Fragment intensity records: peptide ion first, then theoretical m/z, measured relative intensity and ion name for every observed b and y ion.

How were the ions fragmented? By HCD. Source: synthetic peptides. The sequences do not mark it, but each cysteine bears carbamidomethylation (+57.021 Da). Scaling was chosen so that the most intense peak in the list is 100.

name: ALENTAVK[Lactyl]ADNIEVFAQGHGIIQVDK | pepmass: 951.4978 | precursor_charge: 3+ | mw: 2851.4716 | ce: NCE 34
n	peak_mz	Relative intensity	ion
1	147.113	28	y1
2	185.128	82	b2
3	262.140	49	y2
4	314.171	22	b3
5	361.208	32	y3
6	428.214	10	b4
7	455.261	7	y8++
8	489.267	42	y4
9	529.262	17	b5
10	583.320	9	y11++
11	600.299	19	b6
12	602.351	44	y5
13	656.854	14	y12++
14	699.367	8	b7
15	706.388	6	y13++
16	715.435	9	y6
17	770.896	8	b14++
18	770.910	8	y14++
19	772.456	67	y7
20	884.473	8	y16++
21	909.515	26	y8
22	941.987	9	y17++
23	943.978	6	b17++
24	966.537	63	y9
25	977.505	24	y18++
26	1077.563	64	y19++
27	1094.595	21	y10
28	1127.097	19	y20++
29	1162.616	8	y21++
30	1165.632	77	y11
31	1312.674	100	b12
32	1312.701	100	y12
33	1353.690	8	b25++
34	1411.769	46	y13
35	1540.785	66	b14
36	1540.812	66	y14
37	1653.896	14	y15
38	1882.966	16	y17
39	1954.003	6	y18

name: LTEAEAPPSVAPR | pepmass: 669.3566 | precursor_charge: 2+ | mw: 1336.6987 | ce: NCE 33
n	peak_mz	Relative intensity	ion
1	175.119	37	y1
2	215.139	10	b2
3	272.172	3	y2
4	313.685	2	y6++
5	343.209	5	y3
6	344.182	4	b3
7	362.211	13	y7++
8	415.219	4	b4
9	626.362	8	y6
10	723.415	100	y7
11	794.452	31	y8
12	923.495	23	y9
13	994.532	19	y10
14	1123.574	11	y11
15	1224.622	2	y12

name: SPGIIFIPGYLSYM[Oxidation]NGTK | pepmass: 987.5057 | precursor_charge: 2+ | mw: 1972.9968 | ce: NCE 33
n	peak_mz	Relative intensity	ion
1	147.113	10	y1
2	185.092	34	b2
3	242.114	100	b3
4	305.182	17	y3
5	355.198	71	b4
6	468.282	34	b5
7	615.350	33	b6